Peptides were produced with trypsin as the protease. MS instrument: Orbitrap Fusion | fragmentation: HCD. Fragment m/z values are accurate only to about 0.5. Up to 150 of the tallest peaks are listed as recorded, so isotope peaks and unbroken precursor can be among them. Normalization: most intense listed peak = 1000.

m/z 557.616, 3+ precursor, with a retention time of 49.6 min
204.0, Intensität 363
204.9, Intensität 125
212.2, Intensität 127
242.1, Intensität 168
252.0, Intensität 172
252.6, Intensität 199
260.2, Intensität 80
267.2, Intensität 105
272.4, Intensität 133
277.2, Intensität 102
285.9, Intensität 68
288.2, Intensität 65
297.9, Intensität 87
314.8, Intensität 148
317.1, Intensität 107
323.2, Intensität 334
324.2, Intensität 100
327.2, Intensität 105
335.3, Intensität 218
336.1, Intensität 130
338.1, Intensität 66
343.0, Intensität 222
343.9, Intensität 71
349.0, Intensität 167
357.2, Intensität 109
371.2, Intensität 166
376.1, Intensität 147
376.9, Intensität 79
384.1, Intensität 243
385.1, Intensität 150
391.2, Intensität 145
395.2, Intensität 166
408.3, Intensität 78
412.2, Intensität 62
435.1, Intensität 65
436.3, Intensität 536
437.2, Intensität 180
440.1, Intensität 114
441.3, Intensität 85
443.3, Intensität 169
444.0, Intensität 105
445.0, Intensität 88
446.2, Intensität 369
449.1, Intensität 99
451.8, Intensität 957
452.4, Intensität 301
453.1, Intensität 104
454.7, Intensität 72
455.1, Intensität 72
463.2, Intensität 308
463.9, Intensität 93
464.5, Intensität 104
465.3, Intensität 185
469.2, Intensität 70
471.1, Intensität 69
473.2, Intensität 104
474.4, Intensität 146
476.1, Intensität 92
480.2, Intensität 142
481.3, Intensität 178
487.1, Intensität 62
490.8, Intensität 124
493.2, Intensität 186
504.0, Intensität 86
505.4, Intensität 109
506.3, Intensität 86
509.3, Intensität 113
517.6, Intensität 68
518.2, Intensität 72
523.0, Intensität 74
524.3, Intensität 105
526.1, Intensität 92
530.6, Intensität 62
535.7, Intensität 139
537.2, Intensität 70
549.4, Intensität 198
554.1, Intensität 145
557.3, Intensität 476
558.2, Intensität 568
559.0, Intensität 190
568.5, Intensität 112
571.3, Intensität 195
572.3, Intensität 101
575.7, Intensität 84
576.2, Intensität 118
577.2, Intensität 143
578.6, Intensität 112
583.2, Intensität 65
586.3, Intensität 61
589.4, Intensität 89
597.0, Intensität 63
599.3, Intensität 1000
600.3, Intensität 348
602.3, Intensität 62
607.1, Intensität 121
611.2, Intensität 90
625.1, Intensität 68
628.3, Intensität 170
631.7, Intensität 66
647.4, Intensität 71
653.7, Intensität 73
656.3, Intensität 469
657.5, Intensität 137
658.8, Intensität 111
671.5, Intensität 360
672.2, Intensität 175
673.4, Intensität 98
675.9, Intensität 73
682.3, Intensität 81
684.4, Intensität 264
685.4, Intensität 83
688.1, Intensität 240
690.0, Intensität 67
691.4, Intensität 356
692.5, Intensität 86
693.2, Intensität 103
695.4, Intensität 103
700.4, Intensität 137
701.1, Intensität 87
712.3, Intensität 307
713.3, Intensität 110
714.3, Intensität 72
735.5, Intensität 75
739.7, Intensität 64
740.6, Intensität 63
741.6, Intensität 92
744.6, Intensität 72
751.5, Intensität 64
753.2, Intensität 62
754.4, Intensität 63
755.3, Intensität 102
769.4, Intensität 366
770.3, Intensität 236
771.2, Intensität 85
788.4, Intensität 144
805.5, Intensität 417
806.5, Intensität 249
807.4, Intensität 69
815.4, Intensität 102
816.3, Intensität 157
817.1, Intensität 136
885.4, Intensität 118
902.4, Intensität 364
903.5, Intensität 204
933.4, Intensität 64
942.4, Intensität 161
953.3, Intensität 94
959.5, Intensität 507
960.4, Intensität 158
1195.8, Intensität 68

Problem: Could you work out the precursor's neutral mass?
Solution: 1669.826 Da, where the mass equals 3 times (m/z − 1.00728).

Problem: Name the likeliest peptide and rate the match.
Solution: GGHALYLGPNDIQMGK - 99%

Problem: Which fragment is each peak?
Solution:
- y2+, 204.0
- y3+, 335.3
- y4+, 463.2
- y5+, 576.2
- y6+, 691.4
- y7+, 805.5
- y8+, 902.4
- y8++, 451.8
- y9+, 959.5
- y9++, 480.2
- b4+, 323.2
- b5+, 436.3
- b6+, 599.3
- b7+, 712.3
- b8+, 769.4
- b10++, 490.8
- b8-H2O+, 751.5
- b5+ iso1, 437.2
- b6+ iso1, 600.3
- y6+ iso1, 692.5
- b7+ iso1, 713.3
- b8+ iso1, 770.3
- y7+ iso1, 806.5
- y8+ iso1, 903.5
- y9+ iso1, 960.4

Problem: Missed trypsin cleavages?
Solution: Count: 0.

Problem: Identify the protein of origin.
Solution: Ornithine transcarbamylase, chloroplastic (OTC, O50039), residues 138 to 153 (other genes whose proteins hold it: 2).

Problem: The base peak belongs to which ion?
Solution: The peak at m/z 599.3 is assigned to b6+, which represents the first 6 residues (GGHALY), charge 1+.